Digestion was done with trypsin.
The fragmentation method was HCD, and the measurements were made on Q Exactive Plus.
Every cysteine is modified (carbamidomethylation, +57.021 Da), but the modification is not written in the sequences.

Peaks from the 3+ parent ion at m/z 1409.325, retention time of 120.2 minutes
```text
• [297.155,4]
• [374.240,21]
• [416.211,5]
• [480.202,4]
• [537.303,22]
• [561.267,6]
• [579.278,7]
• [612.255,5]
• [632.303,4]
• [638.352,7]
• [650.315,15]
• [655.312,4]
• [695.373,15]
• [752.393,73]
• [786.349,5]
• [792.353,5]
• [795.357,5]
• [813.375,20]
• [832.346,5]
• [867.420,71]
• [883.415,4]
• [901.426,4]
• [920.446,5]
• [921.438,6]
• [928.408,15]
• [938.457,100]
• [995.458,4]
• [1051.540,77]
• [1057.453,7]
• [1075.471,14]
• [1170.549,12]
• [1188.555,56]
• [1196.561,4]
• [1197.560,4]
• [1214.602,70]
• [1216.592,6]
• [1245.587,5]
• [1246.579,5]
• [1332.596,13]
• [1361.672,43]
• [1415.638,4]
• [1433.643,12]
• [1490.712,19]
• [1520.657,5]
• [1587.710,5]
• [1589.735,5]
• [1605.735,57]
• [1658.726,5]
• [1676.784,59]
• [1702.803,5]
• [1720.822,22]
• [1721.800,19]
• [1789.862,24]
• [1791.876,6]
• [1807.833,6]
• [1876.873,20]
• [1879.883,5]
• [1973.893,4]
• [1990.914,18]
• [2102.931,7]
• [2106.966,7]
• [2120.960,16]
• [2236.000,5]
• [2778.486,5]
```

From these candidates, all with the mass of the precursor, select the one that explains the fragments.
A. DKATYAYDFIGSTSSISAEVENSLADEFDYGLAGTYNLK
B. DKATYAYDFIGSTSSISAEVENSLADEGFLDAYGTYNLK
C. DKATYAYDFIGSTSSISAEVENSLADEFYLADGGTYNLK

Selected: C, DKATYAYDFIGSTSSISAEVENSLADEFYLADGGTYNLK. The b and y ions that match come to 26 for A, 25 for B and 30 for C.

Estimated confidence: firm
Ion assignments: 374.240 (y3), 537.303 (y4), 638.352 (y5), 695.373 (y6), 752.393 (y7), 867.420 (y8), 938.457 (y9), 1051.540 (y10), 1214.602 (y11), 1361.672 (y12), 1490.712 (y13), 1605.735 (y14), 1676.784 (y15), 1789.862 (y16), 1876.873 (y17), 1990.914 (y18), 416.211 (b4), 579.278 (b5), 650.315 (b6), 813.375 (b7), 928.408 (b8), 1075.471 (b9), 1188.555 (b10), 1245.587 (b11), 1332.596 (b12), 1433.643 (b13), 1720.822 (b16), 1807.833 (b17), 2106.966 (b20), 2236.000 (b21), 920.446 (y9-18), 921.438 (y9-17), 1197.560 (y11-17), 1587.710 (y14-18), 1973.893 (y18-17), 2102.931 (y19-17), 297.155 (b3-18), 561.267 (b5-18), 632.303 (b6-18), 795.357 (b7-18), 1057.453 (b9-18), 1170.549 (b10-18), 1415.638 (b13-18), 1589.735 (b15-18), 1702.803 (b16-18), 995.458 (b19-18(2+))